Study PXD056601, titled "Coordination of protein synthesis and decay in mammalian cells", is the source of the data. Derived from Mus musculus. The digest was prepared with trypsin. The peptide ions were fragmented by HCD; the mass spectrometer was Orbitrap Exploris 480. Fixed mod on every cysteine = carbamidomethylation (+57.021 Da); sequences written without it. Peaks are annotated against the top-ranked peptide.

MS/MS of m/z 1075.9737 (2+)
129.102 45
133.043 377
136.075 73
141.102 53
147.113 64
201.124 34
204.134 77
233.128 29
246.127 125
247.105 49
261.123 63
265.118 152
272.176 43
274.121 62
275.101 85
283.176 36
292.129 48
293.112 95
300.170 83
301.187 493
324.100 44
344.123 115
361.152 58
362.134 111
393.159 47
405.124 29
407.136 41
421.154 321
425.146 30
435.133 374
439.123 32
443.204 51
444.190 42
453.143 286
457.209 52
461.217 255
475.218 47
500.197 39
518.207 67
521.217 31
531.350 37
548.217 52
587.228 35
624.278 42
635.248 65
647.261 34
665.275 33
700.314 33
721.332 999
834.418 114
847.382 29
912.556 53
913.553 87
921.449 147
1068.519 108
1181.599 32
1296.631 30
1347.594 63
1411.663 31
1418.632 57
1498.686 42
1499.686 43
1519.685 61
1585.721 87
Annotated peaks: {"y1 +K": 147.113, "y2 +G": 204.134, "y3 +P": 301.187, "y4 +C": 461.217, "y5 +Y": 624.278, "y6 +P": 721.332, "y7 +L": 834.418, "y8 +S": 921.449, "y9 +F": 1068.519, "y10 +L": 1181.599, "y11 +D": 1296.631, "y12 +D": 1411.663, "y13 +S": 1498.686, "y14 +S": 1585.721, "b2 +EY": 293.112, "b3 +C": 453.143, "y1-H2O": 129.102, "y3-H2O": 283.176, "y4-H2O": 443.204, "y4-NH3": 444.190, "b2-H2O": 275.101, "b3-H2O": 435.133, "b4-H2O": 548.217, "b5-H2O": 635.248, "a2": 265.118, "a3": 425.146, "IS internal": 201.124, "PY-CO internal": 233.128, "CI-CO internal": 246.127, "PY internal": 261.123, "CI internal": 274.121, "YC internal": 324.100, "CIS internal": 361.152, "SSDD internal": 405.124, "PYC internal": 421.154, "PYCP internal": 518.207, "C(cam) immonium": 133.043, "Y immonium": 136.075, "y13 isotope": 1499.686}
Leading candidate: EYCISSDDLFSLPYCPGK (secure, 99%)
PTMs: only the fixed ones | Elemental formula: C95H139N21O32S2 | Theoretical neutral mass: 2149.9336 Da | Mass error: -0.4 ppm | Explained intensity: 80% | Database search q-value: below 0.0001 | Protein: Thioredoxin reductase 1, cytoplasmic (Txnrd1, Q9JMH6) | Order not shown by the fragments: E1-Y2